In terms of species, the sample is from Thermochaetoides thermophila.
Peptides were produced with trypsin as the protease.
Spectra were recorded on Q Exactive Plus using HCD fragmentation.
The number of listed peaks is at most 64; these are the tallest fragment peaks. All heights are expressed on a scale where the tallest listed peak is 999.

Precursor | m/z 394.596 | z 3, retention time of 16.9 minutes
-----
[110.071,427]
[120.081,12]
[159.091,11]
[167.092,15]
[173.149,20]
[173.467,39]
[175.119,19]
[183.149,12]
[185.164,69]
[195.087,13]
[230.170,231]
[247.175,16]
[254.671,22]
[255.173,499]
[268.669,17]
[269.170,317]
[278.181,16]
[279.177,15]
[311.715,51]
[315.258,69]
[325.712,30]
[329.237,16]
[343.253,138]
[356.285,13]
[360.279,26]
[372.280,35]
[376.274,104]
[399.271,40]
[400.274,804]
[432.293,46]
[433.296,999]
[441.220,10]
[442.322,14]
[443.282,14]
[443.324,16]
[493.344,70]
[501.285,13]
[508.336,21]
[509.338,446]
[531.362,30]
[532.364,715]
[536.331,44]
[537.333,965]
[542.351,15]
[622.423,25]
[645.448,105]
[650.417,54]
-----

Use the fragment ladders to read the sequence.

The precursor ion (m/z 394.596, charge 3+) has a neutral mass of 1180.766 Da.

y-ion series, C-terminus onward, starting at 19.018 (water plus a proton):
y1 376.274: +357.256 = K(+229.16)
y2 433.296: +57.022 = G
y3 532.364: +99.068 = V
y4 645.448: +113.084 = L/I
Mass difference, last y ion to MH+: 536.33 = a gap of unknown composition

From the N-terminus, the b series, with one proton (1.007) as its origin:
b1 343.253: +342.246 = L/I with the terminal +229.16
b2 400.274: +57.021 = G
b3 537.333: +137.059 = H
b4 650.417: +113.084 = L/I
Last b ion to whole peptide (MH+, less water): 513.35 = a gap, perhaps K(+229.16) + R

Result: [TMT6plex]-LGHLVGK[TMT6plex], 1180.770 Da (calculated). The ladders do not distinguish L from I.

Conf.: 99%
Identified fragments: 110.07 is imm H, 167.09 is internal-GH-28, 195.09 is internal-GH, 230.17 is intact tag, 269.17 is b3(2+), 315.26 is a1, 325.71 is b4(2+), 343.25 is b1, 372.28 is a2, 376.27 is y1, 400.27 is b2, 433.30 is y2, 509.34 is a3, 532.36 is y3, 537.33 is b3, 622.42 is a4, 645.45 is y4, 650.42 is b4